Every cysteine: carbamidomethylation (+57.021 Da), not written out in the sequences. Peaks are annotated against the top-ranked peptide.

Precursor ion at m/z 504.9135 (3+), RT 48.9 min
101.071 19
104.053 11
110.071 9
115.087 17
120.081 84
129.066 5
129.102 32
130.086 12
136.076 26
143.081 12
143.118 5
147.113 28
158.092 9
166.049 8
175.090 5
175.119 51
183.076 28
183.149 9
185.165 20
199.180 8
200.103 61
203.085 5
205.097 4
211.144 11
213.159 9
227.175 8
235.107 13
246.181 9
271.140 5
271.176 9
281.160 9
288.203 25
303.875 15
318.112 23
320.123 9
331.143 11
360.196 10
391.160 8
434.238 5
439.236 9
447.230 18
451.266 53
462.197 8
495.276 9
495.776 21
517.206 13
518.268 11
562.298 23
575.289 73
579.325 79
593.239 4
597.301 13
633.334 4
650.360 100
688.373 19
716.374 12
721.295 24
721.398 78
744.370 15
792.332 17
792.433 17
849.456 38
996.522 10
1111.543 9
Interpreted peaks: 650.360 (y5), 120.081 (Imm-F), 579.325 (y4), 721.398 (y6), 200.103 (b2), 451.266 (y3), 175.119 (y1), 849.456 (y8), 183.076 (b2-NH3), 136.076 (Imm-Y), 288.203 (y2), 721.295 (b7), 562.298 (y4-NH3), 318.112 (internal-MAD), 101.071 (Imm-Q), 792.433 (y7), 115.087 (internal-AA-CO), 792.332 (b8), 517.206 (b5), 143.081 (internal-AA), 104.053 (Imm-M), 331.143 (b3), 996.522 (y9), 271.176 (y2-NH3), 320.123 (internal-DFG), 158.092 (y1-NH3), 1111.543 (y10), 391.160 (internal-ADFG), 203.085 (internal-MA), 434.238 (y3-NH3), 129.066 (internal-GA), 175.090 (internal-MA-CO), 271.140 (internal-AAQ), 633.334 (y5-NH3), 205.097 (internal-FG)
Ranking: {"AQMADFGAAAQYLR": "confident, 99%"}
Elemental formula: C66H101N19O20S
Calculated monoisotopic mass: 1511.7191 Da
Share of listed intensity explained: 68%
Precursor neutral mass: 1511.719 Da
Specificity: one end was not made by the enzyme
Order not fixed by the main ion series: A1-Q2

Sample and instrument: Species: Homo sapiens. Experimental condition: material: right atrium biopsy; clinical group: mitral valve regurgitation; fraction: 7. Digestion: trypsin. Setup: Q Exactive, HCD.